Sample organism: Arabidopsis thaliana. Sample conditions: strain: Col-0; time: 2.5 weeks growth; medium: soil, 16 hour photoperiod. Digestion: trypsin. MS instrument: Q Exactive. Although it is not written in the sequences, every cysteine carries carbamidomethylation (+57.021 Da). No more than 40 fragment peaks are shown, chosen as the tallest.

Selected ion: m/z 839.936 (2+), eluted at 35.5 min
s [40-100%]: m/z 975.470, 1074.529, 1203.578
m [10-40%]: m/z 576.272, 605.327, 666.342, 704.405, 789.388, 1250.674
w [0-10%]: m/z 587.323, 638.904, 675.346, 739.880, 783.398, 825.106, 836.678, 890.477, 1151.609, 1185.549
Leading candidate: LSFKEVWNVTEGNR, secure, 99%
Mods: none; Formula: C75H115N21O23; Intensity explained: 91%; Taxon: Arabidopsis thaliana; Precursor neutral mass: 1677.857 Da
Peak labels: 576.272 y5; 587.323 b5-H2O; 605.327 b5; 666.342 y11^2; 675.346 y6; 704.405 b6; 739.880 y12^2; 783.398 y13^2; 789.388 y7; 890.477 b7; 975.470 y8; 1074.529 y9; 1185.549 y10-H2O; 1203.578 y10